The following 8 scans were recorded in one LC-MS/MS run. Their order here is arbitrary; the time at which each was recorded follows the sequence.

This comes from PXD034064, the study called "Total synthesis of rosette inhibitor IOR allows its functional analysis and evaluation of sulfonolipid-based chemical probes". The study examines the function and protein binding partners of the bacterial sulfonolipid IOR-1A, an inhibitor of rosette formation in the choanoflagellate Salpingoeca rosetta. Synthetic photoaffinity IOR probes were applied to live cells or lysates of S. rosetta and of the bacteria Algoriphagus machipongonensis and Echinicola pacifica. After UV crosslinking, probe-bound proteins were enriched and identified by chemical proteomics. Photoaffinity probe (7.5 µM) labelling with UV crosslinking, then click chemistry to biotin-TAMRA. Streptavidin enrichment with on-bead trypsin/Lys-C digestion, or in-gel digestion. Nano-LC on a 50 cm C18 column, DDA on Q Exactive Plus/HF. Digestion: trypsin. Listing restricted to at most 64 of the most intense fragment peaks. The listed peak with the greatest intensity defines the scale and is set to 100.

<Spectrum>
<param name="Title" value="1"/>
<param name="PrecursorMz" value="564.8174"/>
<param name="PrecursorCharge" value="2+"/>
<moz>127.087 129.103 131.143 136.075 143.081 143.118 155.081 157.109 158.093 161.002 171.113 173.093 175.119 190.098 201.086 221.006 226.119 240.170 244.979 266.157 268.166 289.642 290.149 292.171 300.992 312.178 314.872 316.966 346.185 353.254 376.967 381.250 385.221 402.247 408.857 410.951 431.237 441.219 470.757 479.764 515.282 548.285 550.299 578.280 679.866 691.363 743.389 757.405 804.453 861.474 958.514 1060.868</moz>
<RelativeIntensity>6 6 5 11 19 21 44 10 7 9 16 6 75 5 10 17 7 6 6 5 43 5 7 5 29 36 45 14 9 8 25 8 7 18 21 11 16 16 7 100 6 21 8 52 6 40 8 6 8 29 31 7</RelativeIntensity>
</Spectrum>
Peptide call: VAPGLLHEHR (prob. 0.99)
What each peak is: internal-PG-CO at 127.087 | a2 at 143.118 | internal-PG at 155.081 | y1-H2O at 157.109 | y1-NH3 at 158.093 | b2 at 171.113 | y1 at 175.119 | internal-APG at 226.119 | a3 at 240.170 | b3 at 268.166 | y2 at 312.178 | y5²⁺ at 346.185 | internal-PGLL at 381.250 | y7²⁺ at 431.237 | y3 at 441.219 | y8-H2O²⁺ at 470.757 | y8²⁺ at 479.764 | y9²⁺ at 515.282 | y4 at 578.280 | y5 at 691.363 | y6 at 804.453 | y7 at 861.474 | y8 at 958.514
Retention time: 21.9 min

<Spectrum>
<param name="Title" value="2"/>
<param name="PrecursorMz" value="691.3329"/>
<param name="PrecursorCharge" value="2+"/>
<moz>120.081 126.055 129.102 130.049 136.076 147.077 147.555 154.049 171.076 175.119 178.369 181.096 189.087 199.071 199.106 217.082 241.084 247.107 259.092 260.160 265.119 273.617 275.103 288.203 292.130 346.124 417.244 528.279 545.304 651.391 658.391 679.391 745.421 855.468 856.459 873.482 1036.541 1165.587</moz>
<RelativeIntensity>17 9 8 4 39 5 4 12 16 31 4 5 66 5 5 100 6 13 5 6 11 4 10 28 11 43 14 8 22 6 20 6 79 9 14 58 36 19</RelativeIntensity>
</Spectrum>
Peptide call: SEEYQSLQELR (prob. 0.99)
What each peak is: imm. Y at 136.076 | y1 at 175.119 | a2 at 189.087 | b2-H2O at 199.071 | b2 at 217.082 | internal-EE-H2O at 241.084 | internal-EE at 259.092 | y2 at 288.203 | internal-YQ at 292.130 | b3 at 346.124 | y3 at 417.244 | y4-NH3 at 528.279 | y4 at 545.304 | y5 at 658.391 | y6 at 745.421 | y7-H2O at 855.468 | y7-NH3 at 856.459 | y7 at 873.482 | y8 at 1036.541 | y9 at 1165.587
Retention time: 49.6 min

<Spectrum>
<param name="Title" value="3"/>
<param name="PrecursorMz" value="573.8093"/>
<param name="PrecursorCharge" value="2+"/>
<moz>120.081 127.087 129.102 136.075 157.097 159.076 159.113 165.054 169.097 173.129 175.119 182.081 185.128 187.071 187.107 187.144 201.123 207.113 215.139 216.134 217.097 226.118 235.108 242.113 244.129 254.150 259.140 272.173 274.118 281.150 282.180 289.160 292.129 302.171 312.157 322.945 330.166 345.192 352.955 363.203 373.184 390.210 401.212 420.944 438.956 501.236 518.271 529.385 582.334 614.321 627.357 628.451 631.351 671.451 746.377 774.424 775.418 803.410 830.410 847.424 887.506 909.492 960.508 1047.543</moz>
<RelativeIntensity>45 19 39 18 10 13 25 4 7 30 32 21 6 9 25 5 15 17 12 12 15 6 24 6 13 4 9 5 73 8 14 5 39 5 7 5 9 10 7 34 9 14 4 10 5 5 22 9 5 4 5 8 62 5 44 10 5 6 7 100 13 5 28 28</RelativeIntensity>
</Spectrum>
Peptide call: VSITDLQTNR (prob. 0.99)
What each peak is: a2 at 159.113 | b2-H2O at 169.097 | internal-SI-CO at 173.129 | y1 at 175.119 | b2 at 187.107 | internal-IT-CO at 187.144 | internal-SI at 201.123 | internal-IT at 215.139 | b3-H2O at 282.180 | y2 at 289.160 | internal-SIT at 302.171 | internal-ITD-H2O at 312.157 | internal-ITD at 330.166 | y3-NH3 at 373.184 | y3 at 390.210 | y4-NH3 at 501.236 | y4 at 518.271 | y5-NH3 at 614.321 | y5 at 631.351 | y6 at 746.377 | y7 at 847.424 | y8 at 960.508 | y9 at 1047.543
Retention time: 48.0 min

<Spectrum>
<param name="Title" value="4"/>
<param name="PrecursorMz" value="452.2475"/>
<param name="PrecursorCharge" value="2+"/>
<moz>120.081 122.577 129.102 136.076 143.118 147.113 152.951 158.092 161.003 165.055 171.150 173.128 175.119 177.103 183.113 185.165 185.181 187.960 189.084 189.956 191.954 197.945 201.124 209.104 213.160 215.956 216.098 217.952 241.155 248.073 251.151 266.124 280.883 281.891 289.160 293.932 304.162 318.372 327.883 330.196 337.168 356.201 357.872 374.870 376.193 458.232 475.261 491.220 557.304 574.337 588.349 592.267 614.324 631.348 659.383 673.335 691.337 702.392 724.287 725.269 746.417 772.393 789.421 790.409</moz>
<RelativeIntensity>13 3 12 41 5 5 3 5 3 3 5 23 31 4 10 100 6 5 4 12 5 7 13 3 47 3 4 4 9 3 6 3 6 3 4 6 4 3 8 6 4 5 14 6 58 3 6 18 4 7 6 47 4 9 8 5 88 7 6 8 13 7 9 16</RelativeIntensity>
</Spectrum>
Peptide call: IVVTDSGGR (prob. 0.99)
What each peak is: y1-NH3 at 158.092 | internal-VT-CO at 173.128 | y1 at 175.119 | internal-VT-H2O at 183.113 | a2 at 185.165 | internal-VT at 201.124 | b2 at 213.160 | y3 at 289.160 | y7-H2O²⁺ at 337.168 | y4 at 376.193 | y5 at 491.220 | y6 at 592.267 | y7 at 691.337 | y8-H2O at 772.393 | y8 at 790.409
Retention time: 23.4 min

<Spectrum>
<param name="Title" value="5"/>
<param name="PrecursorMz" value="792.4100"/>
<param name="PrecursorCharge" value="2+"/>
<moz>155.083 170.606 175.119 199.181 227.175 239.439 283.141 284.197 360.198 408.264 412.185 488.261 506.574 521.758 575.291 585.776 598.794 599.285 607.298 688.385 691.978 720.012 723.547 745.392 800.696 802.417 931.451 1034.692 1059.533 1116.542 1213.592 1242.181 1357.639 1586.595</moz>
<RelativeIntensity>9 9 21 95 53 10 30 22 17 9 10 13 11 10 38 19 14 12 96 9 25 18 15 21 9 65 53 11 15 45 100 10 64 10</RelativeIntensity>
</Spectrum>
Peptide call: IIGSPGQEGGLSQGQR (prob. 0.99)
What each peak is: internal-PG at 155.083 | y1 at 175.119 | a2 at 199.181 | b2 at 227.175 | internal-PGQ at 283.141 | b3 at 284.197 | y3 at 360.198 | internal-PGQE at 412.185 | y4 at 488.261 | y10-NH3²⁺ at 521.758 | y5 at 575.291 | y12-NH3²⁺ at 598.794 | y12²⁺ at 607.298 | y6 at 688.385 | y7 at 745.392 | y8 at 802.417 | y9 at 931.451 | y10 at 1059.533 | y11 at 1116.542 | y12 at 1213.592 | y14 at 1357.639
Retention time: 39.5 min

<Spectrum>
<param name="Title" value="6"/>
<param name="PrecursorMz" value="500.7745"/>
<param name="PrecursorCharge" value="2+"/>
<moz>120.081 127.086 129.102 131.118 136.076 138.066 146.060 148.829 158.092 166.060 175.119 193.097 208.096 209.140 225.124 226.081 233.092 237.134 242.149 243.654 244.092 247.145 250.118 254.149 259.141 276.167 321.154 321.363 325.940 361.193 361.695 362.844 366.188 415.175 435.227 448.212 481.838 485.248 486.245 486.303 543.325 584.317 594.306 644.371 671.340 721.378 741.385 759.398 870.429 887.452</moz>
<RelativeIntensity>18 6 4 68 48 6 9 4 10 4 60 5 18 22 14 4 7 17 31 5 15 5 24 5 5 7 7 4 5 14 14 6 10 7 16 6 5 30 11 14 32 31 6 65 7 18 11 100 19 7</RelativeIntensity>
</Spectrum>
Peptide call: LQDTGPLTR (prob. 0.99)
What each peak is: y1-NH3 at 158.092 | y1 at 175.119 | b2-NH3 at 225.124 | b2 at 242.149 | y4²⁺ at 243.654 | internal-QD at 244.092 | y2-NH3 at 259.141 | y2 at 276.167 | y8-H2O²⁺ at 435.227 | y4 at 486.303 | y5 at 543.325 | y6 at 644.371 | y7-H2O at 741.385 | y7 at 759.398 | y8-NH3 at 870.429 | y8 at 887.452
Retention time: 33.5 min

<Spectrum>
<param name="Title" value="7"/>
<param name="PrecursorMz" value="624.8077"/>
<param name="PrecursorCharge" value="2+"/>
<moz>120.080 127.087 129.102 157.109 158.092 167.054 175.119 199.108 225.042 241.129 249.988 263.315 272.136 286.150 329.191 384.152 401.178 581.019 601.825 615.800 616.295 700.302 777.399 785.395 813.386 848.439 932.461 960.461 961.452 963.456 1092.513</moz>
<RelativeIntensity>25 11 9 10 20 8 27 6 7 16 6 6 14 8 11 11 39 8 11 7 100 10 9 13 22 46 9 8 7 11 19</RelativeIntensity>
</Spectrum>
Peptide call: REDAGGGGLFGGR (prob. 0.99)
What each peak is: imm. F at 120.080 | y1-H2O at 157.109 | y1-NH3 at 158.092 | y1 at 175.119 | y3-NH3 at 272.136 | b2 at 286.150 | b3-NH3 at 384.152 | b3 at 401.178 | p-H2O²⁺ at 615.800 | p-NH3²⁺ at 616.295 | b8 at 700.302 | y9 at 777.399 | a9 at 785.395 | b9 at 813.386 | y10 at 848.439 | a10 at 932.461 | b10 at 960.461 | y11 at 963.456 | y12 at 1092.513
Retention time: 32.8 min

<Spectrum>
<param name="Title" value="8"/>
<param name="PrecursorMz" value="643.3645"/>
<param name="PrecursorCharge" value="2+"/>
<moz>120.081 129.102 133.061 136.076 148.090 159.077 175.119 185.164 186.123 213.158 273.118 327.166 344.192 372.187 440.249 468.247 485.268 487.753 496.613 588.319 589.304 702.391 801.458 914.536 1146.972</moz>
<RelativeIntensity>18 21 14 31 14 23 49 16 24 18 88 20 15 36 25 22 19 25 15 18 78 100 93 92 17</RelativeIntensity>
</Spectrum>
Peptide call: TGNVLVLGAGGTAR (prob. 0.99)
What each peak is: b2 at 159.077 | y1 at 175.119 | internal-VL-CO at 185.164 | internal-VL at 213.158 | b3 at 273.118 | a4 at 344.192 | b4 at 372.187 | b5-NH3 at 468.247 | b5 at 485.268 | y7 at 589.304 | y8 at 702.391 | y9 at 801.458 | y10 at 914.536
Retention time: 51.4 min